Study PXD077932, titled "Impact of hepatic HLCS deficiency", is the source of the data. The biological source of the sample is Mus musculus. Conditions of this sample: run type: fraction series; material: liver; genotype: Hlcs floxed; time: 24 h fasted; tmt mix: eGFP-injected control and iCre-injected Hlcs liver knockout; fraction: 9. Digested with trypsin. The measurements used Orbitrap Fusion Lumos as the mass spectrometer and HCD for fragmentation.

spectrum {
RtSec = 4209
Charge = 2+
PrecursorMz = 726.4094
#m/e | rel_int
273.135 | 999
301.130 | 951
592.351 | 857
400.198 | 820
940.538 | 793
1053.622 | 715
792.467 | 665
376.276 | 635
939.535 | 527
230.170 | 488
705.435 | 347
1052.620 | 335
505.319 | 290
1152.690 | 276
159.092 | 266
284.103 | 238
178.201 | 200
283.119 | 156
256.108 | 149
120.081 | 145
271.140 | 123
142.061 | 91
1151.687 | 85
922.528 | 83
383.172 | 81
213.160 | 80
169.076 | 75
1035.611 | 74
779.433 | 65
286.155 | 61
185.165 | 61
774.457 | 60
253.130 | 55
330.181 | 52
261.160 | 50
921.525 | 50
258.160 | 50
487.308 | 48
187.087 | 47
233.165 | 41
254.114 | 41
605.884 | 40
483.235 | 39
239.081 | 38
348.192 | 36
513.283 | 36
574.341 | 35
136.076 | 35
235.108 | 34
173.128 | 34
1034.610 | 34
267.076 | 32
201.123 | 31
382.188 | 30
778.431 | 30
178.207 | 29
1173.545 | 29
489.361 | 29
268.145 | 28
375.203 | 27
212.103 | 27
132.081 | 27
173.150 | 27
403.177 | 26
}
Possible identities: {"NWVLFSLSEK(+229.16)": "99%"}
Chemical formula: C66[13C]4H107N14[15N]O18
Precursor error: +1.3 ppm
Explained intensity: 73%
Bond coverage: 8 of 9
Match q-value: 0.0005
Protein match: Mannose-binding protein C (Mbl2, P41317)
Position in protein: 120-129
Organism: Mus musculus
Order not fixed by the main ion series: N1-W2
Ions assigned:
* 120.081 = imm F
* 159.092 = imm W
* 173.128 = SL-CO internal
* 185.165 = VL-CO internal
* 201.123 = SL internal
* 213.160 = VL internal
* 230.170 = tag ion
* 233.165 = LF-CO internal
* 235.108 = FS internal
* 258.160 = WV-CO internal
* 261.160 = LF internal
* 273.135 = a2
* 283.119 = b2-H2O
* 284.103 = b2-NH3
* 286.155 = WV internal
* 301.130 = b2
* 330.181 = LFS-H2O internal
* 348.192 = LFS internal
* 376.276 = y1
* 382.188 = b3-H2O
* 383.172 = b3-NH3
* 400.198 = b3
* 487.308 = y2-H2O
* 505.319 = y2
* 513.283 = b4
* 574.341 = y3-H2O
* 592.351 = y3
* 705.435 = y4
* 774.457 = y5-H2O
* 792.467 = y5
* 921.525 = y6-H2O
* 939.535 = y6
* 1034.610 = y7-H2O
* 1052.620 = y7
* 1151.687 = y8